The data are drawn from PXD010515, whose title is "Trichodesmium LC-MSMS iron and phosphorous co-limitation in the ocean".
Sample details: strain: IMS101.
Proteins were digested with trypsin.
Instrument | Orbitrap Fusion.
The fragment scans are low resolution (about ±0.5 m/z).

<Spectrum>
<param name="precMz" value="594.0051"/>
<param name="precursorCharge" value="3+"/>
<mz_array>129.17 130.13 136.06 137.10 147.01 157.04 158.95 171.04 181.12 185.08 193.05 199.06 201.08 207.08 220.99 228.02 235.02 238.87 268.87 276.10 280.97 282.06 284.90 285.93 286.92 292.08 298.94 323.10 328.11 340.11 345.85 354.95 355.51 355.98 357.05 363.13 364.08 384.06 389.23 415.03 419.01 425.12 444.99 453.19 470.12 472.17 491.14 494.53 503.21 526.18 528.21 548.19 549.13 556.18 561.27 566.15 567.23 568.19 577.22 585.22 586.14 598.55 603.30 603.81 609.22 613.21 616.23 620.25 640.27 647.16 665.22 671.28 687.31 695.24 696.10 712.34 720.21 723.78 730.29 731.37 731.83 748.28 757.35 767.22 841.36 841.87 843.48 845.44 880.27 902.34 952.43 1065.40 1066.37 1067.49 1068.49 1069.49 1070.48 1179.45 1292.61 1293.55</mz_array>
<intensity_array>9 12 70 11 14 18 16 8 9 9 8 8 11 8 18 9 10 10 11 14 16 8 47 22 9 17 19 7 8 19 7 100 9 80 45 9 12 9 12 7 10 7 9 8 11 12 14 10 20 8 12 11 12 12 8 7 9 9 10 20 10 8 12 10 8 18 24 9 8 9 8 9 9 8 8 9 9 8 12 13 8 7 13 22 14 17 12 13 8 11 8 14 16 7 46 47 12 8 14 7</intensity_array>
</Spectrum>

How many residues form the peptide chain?
16 residues in total.

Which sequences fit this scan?
VGYAIAHPEIIINLEK
Match probability: 99%

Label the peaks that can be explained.
y1 at 147.01 | y2 at 276.10 | y3 at 389.23 | y4 at 503.21 | y5 at 616.23 | y9 at 1068.49 | y10^2 at 603.30 | y13^2 at 731.37 | y15^2 at 841.36 | b2 at 157.04 | b7 at 712.34 | b9^2 at 470.12 | a3 at 292.08 | a4 at 363.13 | Imm-Y at 136.06

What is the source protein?
Histidinol-phosphate aminotransferase (hisC, Q10VS0), residues 239 to 254.

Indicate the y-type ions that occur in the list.
y1, y2, y3, y4, y5, y9, y10, y13 and y15.

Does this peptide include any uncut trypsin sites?
Missed sites: 0.